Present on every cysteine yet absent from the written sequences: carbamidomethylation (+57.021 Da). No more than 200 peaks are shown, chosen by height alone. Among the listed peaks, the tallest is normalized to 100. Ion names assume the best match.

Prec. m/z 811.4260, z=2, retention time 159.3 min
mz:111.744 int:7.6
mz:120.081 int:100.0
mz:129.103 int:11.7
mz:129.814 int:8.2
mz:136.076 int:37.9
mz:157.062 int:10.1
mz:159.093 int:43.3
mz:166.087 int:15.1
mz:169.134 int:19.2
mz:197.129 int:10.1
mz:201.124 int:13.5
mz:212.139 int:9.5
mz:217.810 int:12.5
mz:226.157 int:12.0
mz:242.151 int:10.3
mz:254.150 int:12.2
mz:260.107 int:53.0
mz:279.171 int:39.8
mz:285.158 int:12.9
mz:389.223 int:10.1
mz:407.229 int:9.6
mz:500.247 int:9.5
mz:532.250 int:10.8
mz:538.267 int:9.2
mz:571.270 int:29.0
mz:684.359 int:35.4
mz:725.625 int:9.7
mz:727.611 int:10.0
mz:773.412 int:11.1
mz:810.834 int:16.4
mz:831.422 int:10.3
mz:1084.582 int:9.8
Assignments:
120.08 immonium F
166.09 y1
169.13 internal PV-CO
197.13 internal PV
242.15 internal QI
254.15 internal GPV
260.11 internal MQ
279.17 y2
407.23 y3
538.27 y4
571.27 b5
684.36 b6
831.42 b7
1084.58 b10
Hits:
1) IAQEEIFGPVMQIF	99%
Elemental formula: C76H116N16O21S
Theoretical neutral mass: 1620.8222 Da
Matched intensity: 59%
Bond coverage: 7 of 13
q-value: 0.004
From protein: Aldehyde dehydrogenase domain-containing protein (NEMVEDRAFT_v1g179476, A7RLS5)
Residues: 418-431
Organism: Nematostella vectensis
Observed mass: 1620.837 Da
Order not fixed by the main ion series: I1-E5, G8-V10

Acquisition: The sample comes from Nematostella vectensis. Experimental condition: material: whole polyps (3 females pooled); strain: North Carolina population; treatment: control (20 °C, normal conditions). Proteolysis: trypsin. Note that the data were acquired on Q Exactive with HCD fragmentation.